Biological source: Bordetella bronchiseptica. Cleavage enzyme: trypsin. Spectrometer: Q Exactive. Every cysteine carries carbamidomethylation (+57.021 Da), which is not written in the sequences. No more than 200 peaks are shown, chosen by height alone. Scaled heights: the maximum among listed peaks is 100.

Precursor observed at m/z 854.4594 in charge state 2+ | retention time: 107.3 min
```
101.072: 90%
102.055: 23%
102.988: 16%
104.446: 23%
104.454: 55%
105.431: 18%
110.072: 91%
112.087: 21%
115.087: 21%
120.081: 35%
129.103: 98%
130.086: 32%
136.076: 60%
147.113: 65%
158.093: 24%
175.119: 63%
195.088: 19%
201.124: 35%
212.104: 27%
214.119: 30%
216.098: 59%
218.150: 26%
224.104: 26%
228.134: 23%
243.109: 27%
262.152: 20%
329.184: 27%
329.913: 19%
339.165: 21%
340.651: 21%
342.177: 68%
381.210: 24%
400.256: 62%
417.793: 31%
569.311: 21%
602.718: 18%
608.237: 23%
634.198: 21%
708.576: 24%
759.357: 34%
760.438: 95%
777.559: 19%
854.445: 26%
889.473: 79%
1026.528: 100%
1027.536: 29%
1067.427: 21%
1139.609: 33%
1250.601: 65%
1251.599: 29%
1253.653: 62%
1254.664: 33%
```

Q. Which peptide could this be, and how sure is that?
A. VNQLNLHEGVTQISR [secure]

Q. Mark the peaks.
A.
mz,ion
175.119,y1
262.152,y2
760.438,y7
889.473,y8
1026.528,y9
1139.609,y10
1253.653,y11
214.119,b2
342.177,b3
569.311,b5
158.093,y1-NH3
329.184,internal VTQ
101.072,imm Q
102.055,imm E
110.072,imm H
112.087,imm R-NH3
1027.536,y9 isotope
1254.664,y11 isotope

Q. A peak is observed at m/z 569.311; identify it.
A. Peak at m/z 569.311, assigned b5: the first 5 residues (VNQLN), charge 1+.